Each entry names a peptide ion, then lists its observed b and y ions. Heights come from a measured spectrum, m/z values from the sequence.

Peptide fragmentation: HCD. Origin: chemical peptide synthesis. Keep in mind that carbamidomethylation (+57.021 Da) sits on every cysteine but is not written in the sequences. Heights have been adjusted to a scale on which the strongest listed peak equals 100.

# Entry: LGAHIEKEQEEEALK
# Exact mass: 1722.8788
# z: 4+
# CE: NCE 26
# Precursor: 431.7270
Mass | Relative | Annotation
846.42 | 3 | y7
741.88 | 2 | y12²⁺
732.85 | 3 | b13²⁺
673.35 | 10 | y11²⁺
621.34 | 18 | b6
616.80 | 7 | y10²⁺
589.32 | 4 | y5
552.28 | 3 | y9²⁺
537.61 | 100 | y14³⁺
526.60 | 2 | b14³⁺
518.60 | 5 | y13³⁺
494.92 | 31 | y12³⁺
422.21 | 2 | b11³⁺
379.21 | 4 | b4
331.23 | 3 | y3
311.17 | 2 | b6²⁺
260.20 | 3 | y2
171.11 | 4 | b2
147.11 | 23 | y1

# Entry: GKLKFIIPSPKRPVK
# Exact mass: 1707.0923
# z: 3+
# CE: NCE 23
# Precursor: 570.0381
Mass | Relative | Annotation
984.62 | 7 | b9
908.57 | 39 | y8
811.51 | 9 | y7
800.54 | 34 | b7
781.50 | 7 | b14²⁺
762.00 | 63 | y13²⁺
724.48 | 24 | y6
705.45 | 53 | y12²⁺
687.46 | 18 | b6
683.44 | 3 | b12²⁺
641.41 | 66 | y11²⁺
627.43 | 3 | y5
574.37 | 7 | b5
567.87 | 16 | y10²⁺
511.33 | 9 | y9²⁺
499.34 | 2 | y4
492.82 | 16 | b9²⁺
454.79 | 100 | y8²⁺
449.30 | 8 | b8²⁺
427.30 | 13 | b4
406.26 | 2 | y7²⁺
400.77 | 22 | b7²⁺
362.75 | 36 | y6²⁺
344.23 | 4 | b6²⁺
343.23 | 2 | y3
299.21 | 21 | b3
186.12 | 50 | b2
147.11 | 4 | y1

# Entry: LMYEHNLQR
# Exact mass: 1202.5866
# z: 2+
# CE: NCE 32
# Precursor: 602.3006
Mass | Relative | Annotation
1090.51 | 14 | y8
1029.48 | 1 | b8
959.47 | 100 | y7
901.42 | 3 | b7
796.41 | 55 | y6
788.34 | 5 | b6
674.30 | 4 | b5
667.36 | 81 | y5
545.76 | 54 | y8²⁺
537.24 | 7 | b4
530.30 | 46 | y4
480.24 | 66 | y7²⁺
416.26 | 13 | y3
408.20 | 6 | b3
398.71 | 12 | y6²⁺
334.19 | 44 | y5²⁺
303.18 | 10 | y2
245.13 | 41 | b2
175.12 | 17 | y1

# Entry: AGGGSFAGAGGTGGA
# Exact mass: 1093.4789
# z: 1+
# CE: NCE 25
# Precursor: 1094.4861
Mass | Relative | Annotation
1023.45 | 5 | y14
1005.44 | 17 | b14
966.43 | 14 | y13
948.42 | 18 | b13
891.40 | 34 | b12
852.38 | 6 | y11
790.35 | 19 | b11
765.35 | 22 | y10
733.33 | 25 | b10
676.30 | 60 | b9
618.28 | 64 | y9
605.27 | 25 | b8
548.25 | 18 | b7
547.25 | 100 | y8
490.23 | 21 | y7
477.21 | 7 | b6
419.19 | 18 | y6
362.17 | 4 | y5
330.14 | 5 | b5

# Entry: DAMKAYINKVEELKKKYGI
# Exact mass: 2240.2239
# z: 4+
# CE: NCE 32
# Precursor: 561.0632
Mass | Relative | Annotation
1206.71 | 4 | y10
1107.64 | 9 | y9
978.60 | 7 | y8
962.57 | 6 | y16²⁺
898.52 | 33 | y15²⁺
863.00 | 13 | y14²⁺
849.56 | 6 | y7
793.39 | 21 | b7
781.47 | 21 | y13²⁺
736.47 | 21 | y6
724.93 | 88 | y12²⁺
709.41 | 8 | y18³⁺
704.05 | 6 | b18³⁺
696.85 | 14 | b12²⁺
685.73 | 73 | y17³⁺
685.04 | 6 | b17³⁺
680.31 | 71 | b6
667.91 | 68 | y11²⁺
642.05 | 82 | y16³⁺
632.32 | 5 | b11²⁺
630.69 | 9 | b16³⁺
608.38 | 54 | y5
603.86 | 100 | y10²⁺
599.35 | 58 | y15³⁺
587.99 | 4 | b15³⁺
575.67 | 12 | y14³⁺
567.80 | 8 | b10²⁺
554.32 | 43 | y9²⁺
521.32 | 14 | y13³⁺
517.24 | 27 | b5
489.80 | 19 | y8²⁺
483.62 | 26 | y12³⁺
480.28 | 23 | y4
446.21 | 11 | b4
445.61 | 10 | y11³⁺
425.28 | 83 | y7²⁺
368.74 | 18 | y6²⁺
352.19 | 9 | y3
318.11 | 8 | b3
304.69 | 6 | y5²⁺
189.12 | 16 | y2
187.07 | 54 | b2
132.10 | 47 | y1

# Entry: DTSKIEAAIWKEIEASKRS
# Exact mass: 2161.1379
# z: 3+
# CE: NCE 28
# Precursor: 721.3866
Mass | Relative | Annotation
1115.57 | 14 | b10
1047.58 | 16 | y9
973.54 | 32 | y17²⁺
930.02 | 16 | y16²⁺
929.49 | 36 | b9
919.48 | 68 | y8
865.98 | 100 | y15²⁺
816.41 | 28 | b8
809.43 | 99 | y14²⁺
790.44 | 42 | y7
744.91 | 30 | y13²⁺
743.40 | 19 | b13²⁺
709.39 | 41 | y12²⁺
686.86 | 35 | b12²⁺
677.36 | 67 | y6
674.34 | 15 | b6
673.88 | 11 | y11²⁺
622.34 | 14 | b11²⁺
617.33 | 41 | y10²⁺
558.29 | 17 | b10²⁺
548.32 | 35 | y5
545.29 | 23 | b5
524.29 | 31 | y9²⁺
217.08 | 27 | b2
106.05 | 22 | y1

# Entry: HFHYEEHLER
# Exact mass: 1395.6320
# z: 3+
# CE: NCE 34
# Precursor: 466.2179
Mass | Relative | Annotation
975.45 | 70 | y7
843.34 | 12 | b6
812.39 | 50 | y6
714.30 | 5 | b5
683.35 | 43 | y5
630.29 | 5 | y9²⁺
585.26 | 5 | b4
556.76 | 36 | y8²⁺
554.30 | 51 | y4
488.23 | 13 | y7²⁺
422.19 | 31 | b3
417.25 | 65 | y3
304.16 | 28 | y2
285.13 | 91 | b2
277.66 | 35 | y4²⁺
175.12 | 100 | y1

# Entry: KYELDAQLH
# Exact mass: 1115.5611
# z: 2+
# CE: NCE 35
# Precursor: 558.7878
Mass | Relative | Annotation
988.47 | 12 | y8
961.50 | 4 | b8
848.41 | 6 | b7
825.41 | 13 | y7
696.37 | 9 | y6
649.32 | 5 | b5
583.28 | 9 | y5
534.29 | 3 | b4
494.74 | 1 | y8²⁺
468.26 | 12 | y4
421.21 | 6 | b3
397.22 | 5 | y3
360.68 | 1 | b6²⁺
325.16 | 1 | b5²⁺
292.17 | 8 | b2
269.16 | 30 | y2
156.08 | 100 | y1

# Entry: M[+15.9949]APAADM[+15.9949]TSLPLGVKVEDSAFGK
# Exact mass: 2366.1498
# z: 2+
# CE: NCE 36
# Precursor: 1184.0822
Mass | Relative | Annotation
1546.85 | 10 | y15
1346.73 | 100 | y13
1249.68 | 7 | y12
1136.59 | 38 | y11
1079.57 | 6 | y10
980.50 | 37 | y9
852.41 | 31 | y8
753.34 | 20 | y7
624.30 | 17 | y6
509.27 | 34 | y5
422.24 | 9 | y4
387.17 | 9 | b4
351.20 | 51 | y3
316.13 | 28 | b3
219.08 | 34 | b2
204.13 | 38 | y2
147.11 | 6 | y1

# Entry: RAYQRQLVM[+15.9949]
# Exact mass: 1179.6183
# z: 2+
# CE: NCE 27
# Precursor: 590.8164
Mass | Relative | Annotation
1024.52 | 9 | y8
953.49 | 2 | y7
675.37 | 6 | b5
519.27 | 5 | b4
508.29 | 100 | b8²⁺
506.26 | 4 | y4
458.76 | 9 | b7²⁺
402.22 | 8 | b6²⁺
391.21 | 2 | b3
378.21 | 2 | y3
338.19 | 8 | b5²⁺
265.12 | 12 | y2
228.15 | 2 | b2
166.05 | 26 | y1